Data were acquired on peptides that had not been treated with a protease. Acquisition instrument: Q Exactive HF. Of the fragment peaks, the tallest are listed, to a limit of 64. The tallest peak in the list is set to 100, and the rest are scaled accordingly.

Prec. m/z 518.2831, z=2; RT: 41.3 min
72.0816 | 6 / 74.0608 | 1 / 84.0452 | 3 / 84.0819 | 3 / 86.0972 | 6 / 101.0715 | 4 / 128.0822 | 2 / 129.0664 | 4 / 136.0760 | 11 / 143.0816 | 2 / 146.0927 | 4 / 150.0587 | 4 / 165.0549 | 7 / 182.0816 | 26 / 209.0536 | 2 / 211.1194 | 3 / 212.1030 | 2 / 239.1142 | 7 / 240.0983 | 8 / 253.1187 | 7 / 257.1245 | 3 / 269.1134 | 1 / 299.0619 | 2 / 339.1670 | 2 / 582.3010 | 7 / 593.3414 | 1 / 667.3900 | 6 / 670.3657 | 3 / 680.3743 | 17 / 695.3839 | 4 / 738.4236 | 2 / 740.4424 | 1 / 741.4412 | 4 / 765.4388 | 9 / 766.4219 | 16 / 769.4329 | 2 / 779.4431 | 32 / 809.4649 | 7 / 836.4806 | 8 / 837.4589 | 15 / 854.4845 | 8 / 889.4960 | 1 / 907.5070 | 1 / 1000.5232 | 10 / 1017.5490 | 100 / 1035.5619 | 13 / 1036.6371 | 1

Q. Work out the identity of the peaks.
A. 182.0816 y(1) | 253.1187 y(2) | 593.3414 y(5) | 680.3743 y(6) | 779.4431 y(7) | 907.5070 y(8) | 257.1245 b(2) | 854.4845 b(8) | 889.4960 y(8)-H2O | 239.1142 b(2)-H2O | 240.0983 b(2)-NH3 | 339.1670 b(3)-NH3 | 582.3010 b(5)-NH3 | 695.3839 b(6)-NH3 | 765.4388 b(7)-H2O | 766.4219 b(7)-NH3 | 836.4806 b(8)-H2O | 837.4589 b(8)-NH3 | 101.0715 a(1) | 1035.5619 prec | 143.0816 int AA | 72.0816 imm(V) | 84.0452 imm(Q-NH3) | 86.0972 imm(L/I) | 136.0760 imm(Y)

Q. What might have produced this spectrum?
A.
#1 QQVSRIAAY [99%]

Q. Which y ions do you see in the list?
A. y1, y2, y5, y6, y7 and y8.